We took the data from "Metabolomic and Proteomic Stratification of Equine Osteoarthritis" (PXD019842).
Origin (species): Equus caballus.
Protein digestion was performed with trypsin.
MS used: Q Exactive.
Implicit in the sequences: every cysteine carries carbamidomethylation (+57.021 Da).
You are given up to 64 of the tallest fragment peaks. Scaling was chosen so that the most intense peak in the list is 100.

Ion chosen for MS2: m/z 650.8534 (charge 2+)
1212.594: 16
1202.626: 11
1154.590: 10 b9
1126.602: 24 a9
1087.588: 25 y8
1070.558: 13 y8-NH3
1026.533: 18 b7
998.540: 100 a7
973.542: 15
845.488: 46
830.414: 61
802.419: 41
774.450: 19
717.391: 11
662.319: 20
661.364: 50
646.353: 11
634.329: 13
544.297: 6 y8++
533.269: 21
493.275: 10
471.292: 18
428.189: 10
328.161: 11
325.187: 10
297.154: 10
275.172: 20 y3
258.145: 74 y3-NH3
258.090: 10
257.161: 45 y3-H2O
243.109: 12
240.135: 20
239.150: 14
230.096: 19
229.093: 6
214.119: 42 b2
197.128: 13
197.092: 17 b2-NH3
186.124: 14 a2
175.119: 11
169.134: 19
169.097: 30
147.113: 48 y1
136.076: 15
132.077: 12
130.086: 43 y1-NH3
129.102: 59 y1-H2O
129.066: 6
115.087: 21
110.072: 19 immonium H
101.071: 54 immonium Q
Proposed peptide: NVQRK[Hex]THAGK
Probability: 35%
Next best: anything else 65%
Observed mass: 1299.692 Da